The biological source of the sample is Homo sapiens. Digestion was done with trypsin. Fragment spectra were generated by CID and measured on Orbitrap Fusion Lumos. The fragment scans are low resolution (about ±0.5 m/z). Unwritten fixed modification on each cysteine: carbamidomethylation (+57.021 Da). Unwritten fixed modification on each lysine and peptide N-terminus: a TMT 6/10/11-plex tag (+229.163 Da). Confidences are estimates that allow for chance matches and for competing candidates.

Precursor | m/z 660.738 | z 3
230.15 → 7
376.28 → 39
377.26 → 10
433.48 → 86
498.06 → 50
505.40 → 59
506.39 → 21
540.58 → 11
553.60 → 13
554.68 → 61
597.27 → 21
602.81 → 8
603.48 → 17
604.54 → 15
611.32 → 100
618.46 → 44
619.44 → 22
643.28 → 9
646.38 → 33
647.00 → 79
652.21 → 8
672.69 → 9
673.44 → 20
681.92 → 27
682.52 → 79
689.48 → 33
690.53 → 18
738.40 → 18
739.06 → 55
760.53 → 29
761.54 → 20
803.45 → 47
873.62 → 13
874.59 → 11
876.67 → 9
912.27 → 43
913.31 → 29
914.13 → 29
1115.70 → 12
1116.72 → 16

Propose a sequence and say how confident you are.
YKDEILAALEK [almost certain]

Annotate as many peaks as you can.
{"y1+": 376.28, "y2+": 505.40, "y3+": 618.46, "y4+": 689.48, "y5+": 760.53, "y6+": 873.62, "y8+": 1115.70, "b3++": 433.48, "b4++": 498.06, "b5++": 554.68, "b6++": 611.32, "b7++": 646.38, "b8++": 681.92, "b9++": 738.40, "b10++": 803.45, "y1+ iso1": 377.26, "y2+ iso1": 506.39, "y3+ iso1": 619.44, "y4+ iso1": 690.53}